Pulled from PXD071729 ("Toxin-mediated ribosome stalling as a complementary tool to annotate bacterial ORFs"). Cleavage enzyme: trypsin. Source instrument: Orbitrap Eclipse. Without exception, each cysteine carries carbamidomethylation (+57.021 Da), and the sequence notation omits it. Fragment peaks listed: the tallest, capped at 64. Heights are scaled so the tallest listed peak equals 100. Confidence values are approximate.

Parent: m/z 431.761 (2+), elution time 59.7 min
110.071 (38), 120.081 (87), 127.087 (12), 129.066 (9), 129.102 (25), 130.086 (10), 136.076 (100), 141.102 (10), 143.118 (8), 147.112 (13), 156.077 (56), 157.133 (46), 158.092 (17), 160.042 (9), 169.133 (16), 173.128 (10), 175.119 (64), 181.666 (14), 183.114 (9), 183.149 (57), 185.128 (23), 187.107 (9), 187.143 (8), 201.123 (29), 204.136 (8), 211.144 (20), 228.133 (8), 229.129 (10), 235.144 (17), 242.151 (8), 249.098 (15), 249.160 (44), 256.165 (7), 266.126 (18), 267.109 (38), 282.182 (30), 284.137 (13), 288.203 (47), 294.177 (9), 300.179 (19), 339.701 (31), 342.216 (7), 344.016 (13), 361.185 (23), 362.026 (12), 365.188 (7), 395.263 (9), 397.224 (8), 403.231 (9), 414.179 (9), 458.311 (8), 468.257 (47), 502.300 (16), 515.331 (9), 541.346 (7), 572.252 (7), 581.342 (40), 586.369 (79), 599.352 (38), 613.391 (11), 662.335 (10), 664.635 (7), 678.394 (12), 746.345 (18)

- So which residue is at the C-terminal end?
  It is histidine (H).

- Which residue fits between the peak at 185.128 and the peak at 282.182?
  The gap comes to 97.054. The residue that fits is proline (P), residue mass 97.053.

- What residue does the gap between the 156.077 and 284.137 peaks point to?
  The distance between the peaks is 128.060, which fits the residue mass of glutamine (Q), 128.059.

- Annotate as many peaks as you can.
  110.071 Imm-H, 156.077 y1, 157.133 a2, 185.128 b2, 266.126 y2-H2O, 267.109 y2-NH3, 282.182 b3, 284.137 y2, 339.701 y6²⁺, 395.263 b4, 397.224 y3, 468.257 y4, 581.342 y5, 678.394 y6

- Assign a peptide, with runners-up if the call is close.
  LAPLAIQH, very high